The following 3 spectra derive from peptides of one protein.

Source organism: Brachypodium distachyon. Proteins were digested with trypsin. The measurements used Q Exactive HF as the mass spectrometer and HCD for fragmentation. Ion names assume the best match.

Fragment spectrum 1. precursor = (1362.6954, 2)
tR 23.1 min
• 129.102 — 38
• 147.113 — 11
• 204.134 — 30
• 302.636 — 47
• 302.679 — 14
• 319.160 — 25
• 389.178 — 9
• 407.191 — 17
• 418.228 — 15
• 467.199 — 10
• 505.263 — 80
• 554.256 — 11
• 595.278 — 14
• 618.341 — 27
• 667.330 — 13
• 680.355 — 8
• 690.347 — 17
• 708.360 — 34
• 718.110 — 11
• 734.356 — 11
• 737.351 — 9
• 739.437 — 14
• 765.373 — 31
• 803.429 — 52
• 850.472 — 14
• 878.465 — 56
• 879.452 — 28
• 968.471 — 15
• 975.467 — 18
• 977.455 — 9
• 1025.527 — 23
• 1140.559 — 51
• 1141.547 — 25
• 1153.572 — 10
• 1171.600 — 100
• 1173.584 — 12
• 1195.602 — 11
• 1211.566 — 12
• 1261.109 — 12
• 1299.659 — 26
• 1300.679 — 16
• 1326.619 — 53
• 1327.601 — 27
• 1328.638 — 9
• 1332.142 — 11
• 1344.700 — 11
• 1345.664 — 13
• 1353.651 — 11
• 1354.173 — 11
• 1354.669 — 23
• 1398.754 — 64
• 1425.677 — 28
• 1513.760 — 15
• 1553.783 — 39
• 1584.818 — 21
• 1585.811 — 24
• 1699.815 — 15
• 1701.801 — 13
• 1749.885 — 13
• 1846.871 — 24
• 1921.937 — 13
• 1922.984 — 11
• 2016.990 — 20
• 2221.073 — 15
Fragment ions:
y1+ 147.11
y2+ 204.13
y3+ 319.16
y4+ 418.23
y5+ 505.26
y6+ 618.34
y8+ 803.43
y10+ 975.47
y12+ 1171.60
y14+ 1398.75
y15+ 1513.76
y16+ 1584.82
y20+ 2016.99
b3+ 407.19
b5+ 595.28
b6+ 708.36
b7+ 765.37
b8+ 878.47
b9+ 1025.53
b10+ 1140.56
b12+ 1326.62
b13+ 1425.68
b14+ 1553.78
b16+ 1749.89
b18+ 1921.94
b24++ 1261.11
y1-H2O+ 129.10
y12-H2O+ 1153.57
b3-H2O+ 389.18
b6-H2O+ 690.35
a6+ 680.36
precursor-NH3++ 1354.17
internal PVGDNA 554.26
precursor-NH3++ isotope 1354.67
y16+ isotope 1585.81
Possible identities:
1. KYDSTLGIFDADVKPVGDNAISVDGK (0.99)

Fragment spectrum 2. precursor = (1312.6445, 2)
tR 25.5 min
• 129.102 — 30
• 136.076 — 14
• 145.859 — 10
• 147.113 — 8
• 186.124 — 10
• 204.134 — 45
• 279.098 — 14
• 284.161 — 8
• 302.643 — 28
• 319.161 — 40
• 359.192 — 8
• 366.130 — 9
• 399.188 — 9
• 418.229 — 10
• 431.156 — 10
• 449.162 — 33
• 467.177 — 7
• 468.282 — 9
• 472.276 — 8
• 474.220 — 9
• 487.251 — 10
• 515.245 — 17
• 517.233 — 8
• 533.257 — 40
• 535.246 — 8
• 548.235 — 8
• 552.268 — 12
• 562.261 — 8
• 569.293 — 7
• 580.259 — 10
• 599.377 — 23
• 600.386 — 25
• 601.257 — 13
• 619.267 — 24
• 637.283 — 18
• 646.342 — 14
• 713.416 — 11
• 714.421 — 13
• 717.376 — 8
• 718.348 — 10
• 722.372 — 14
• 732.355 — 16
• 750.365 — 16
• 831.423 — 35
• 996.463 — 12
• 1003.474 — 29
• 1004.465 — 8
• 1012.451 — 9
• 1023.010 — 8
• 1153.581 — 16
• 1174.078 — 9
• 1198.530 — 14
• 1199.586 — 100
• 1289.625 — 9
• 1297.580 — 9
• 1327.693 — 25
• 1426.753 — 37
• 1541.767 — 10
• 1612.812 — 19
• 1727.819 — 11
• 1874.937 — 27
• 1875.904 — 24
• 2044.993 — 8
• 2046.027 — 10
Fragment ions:
y1+ 147.11
y2+ 204.13
y3+ 319.16
y4+ 418.23
y5+ 533.26
y6+ 646.34
y7+ 717.38
y8+ 831.42
y10+ 1003.47
y12+ 1199.59
y13+ 1327.69
y14+ 1426.75
y15+ 1541.77
y16+ 1612.81
y17+ 1727.82
y18+ 1874.94
y20+ 2044.99
y20++ 1023.01
b2+ 279.10
b3+ 366.13
b4+ 467.18
b5+ 580.26
b6+ 637.28
b7+ 750.37
b9+ 1012.45
b11+ 1198.53
b12+ 1297.58
b22++ 1153.58
y1-H2O+ 129.10
y2-H2O+ 186.12
y5-H2O+ 515.25
b4-H2O+ 449.16
b5-H2O+ 562.26
b6-H2O+ 619.27
b7-H2O+ 732.36
a5+ 552.27
a7+ 722.37
internal STLG 359.19
imm. Y 136.08
Possible identities:
1. YDSTLGIFDADVKPVGDNAIS(fo)VDGK (0.90)

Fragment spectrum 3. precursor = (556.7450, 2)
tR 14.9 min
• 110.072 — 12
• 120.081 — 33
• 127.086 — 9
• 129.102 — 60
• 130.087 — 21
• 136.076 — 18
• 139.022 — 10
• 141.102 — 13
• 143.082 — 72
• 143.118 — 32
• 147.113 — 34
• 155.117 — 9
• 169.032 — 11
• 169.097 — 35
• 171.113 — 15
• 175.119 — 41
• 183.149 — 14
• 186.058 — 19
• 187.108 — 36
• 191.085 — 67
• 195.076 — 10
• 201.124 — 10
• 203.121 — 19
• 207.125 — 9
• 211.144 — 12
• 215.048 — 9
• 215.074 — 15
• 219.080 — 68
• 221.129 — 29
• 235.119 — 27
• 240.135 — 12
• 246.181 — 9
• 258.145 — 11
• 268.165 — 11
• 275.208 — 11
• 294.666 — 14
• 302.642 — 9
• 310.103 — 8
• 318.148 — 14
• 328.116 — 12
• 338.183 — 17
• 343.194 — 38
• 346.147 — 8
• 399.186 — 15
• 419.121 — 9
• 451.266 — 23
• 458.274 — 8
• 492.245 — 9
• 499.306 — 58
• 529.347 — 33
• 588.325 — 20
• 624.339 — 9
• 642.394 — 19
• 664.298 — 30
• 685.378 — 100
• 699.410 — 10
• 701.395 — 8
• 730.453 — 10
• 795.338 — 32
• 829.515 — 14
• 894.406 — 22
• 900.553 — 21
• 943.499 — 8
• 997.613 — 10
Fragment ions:
y1+ 147.11
y2+ 246.18
y4+ 492.25
y6+ 664.30
y7+ 795.34
y8+ 894.41
b2+ 219.08
b3+ 318.15
y1-H2O+ 129.10
y1-NH3+ 130.09
a2+ 191.09
internal MGDD 419.12
Possible identities:
1. SMVMGDDMVK (0.99)

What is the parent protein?
Glyceraldehyde-3-phosphate dehydrogenase (LOC100846055, A0A0Q3GPX9).

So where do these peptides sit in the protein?
KYDSTLGIFDADVKPVGDNAISVDGK (122-147), YDSTLGIFDADVKPVGDNAISVDGK (123-147), SMVMGDDMVK (375-384).

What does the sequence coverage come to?
Coverage = 36/411 residues = 9%.